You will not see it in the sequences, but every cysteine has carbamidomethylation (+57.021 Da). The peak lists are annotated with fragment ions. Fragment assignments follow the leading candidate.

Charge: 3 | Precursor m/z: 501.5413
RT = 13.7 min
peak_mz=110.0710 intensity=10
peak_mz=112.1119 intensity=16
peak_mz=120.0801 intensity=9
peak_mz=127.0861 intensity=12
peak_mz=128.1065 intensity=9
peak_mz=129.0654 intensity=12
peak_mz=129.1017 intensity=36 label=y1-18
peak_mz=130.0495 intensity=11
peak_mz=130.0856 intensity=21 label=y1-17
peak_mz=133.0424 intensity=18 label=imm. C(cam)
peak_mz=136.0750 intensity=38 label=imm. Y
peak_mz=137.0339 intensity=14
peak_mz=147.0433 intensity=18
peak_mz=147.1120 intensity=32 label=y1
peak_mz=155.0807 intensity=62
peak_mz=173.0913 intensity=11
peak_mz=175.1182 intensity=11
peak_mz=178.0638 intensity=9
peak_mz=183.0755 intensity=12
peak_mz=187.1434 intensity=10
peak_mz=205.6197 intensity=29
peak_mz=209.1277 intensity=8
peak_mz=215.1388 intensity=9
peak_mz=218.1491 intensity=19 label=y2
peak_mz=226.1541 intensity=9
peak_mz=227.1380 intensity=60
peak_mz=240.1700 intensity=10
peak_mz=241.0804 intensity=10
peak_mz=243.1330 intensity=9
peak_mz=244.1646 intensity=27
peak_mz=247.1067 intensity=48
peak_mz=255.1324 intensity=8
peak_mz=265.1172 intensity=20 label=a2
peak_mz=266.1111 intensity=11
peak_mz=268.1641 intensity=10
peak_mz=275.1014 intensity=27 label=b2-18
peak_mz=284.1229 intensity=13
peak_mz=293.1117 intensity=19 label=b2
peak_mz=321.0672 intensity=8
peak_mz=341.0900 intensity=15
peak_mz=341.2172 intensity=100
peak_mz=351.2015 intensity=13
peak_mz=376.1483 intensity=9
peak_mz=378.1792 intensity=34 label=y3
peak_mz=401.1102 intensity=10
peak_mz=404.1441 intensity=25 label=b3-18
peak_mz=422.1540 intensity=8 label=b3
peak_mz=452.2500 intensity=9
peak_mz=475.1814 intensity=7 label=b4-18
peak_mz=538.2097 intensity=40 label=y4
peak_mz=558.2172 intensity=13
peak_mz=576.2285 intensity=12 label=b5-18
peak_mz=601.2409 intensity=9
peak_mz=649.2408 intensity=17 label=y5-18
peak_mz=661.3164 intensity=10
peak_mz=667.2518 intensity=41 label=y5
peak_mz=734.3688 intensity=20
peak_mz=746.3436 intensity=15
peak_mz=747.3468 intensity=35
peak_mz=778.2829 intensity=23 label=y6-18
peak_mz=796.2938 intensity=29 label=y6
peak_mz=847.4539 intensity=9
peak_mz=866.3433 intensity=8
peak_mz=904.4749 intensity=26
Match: EYEATLEECCAK (99%)
PTMs: only the fixed ones
Precursor mass error: -2.9 ppm
Explained intensity: 37%
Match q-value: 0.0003
Protein: Albumin (ALB, P02769)
Position in protein: 375-386
Species: Bos taurus
Observed mass: 1501.602 Da
Order not shown by the fragments: E1-Y2, A4-L6

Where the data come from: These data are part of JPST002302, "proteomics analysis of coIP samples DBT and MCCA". Organism of origin: Mus musculus. Conditions of this sample: treatment: anti-DBT antibody pull-down. For digestion, trypsin was used. The mass spectrometer used was Q Exactive, with HCD as the fragmentation method.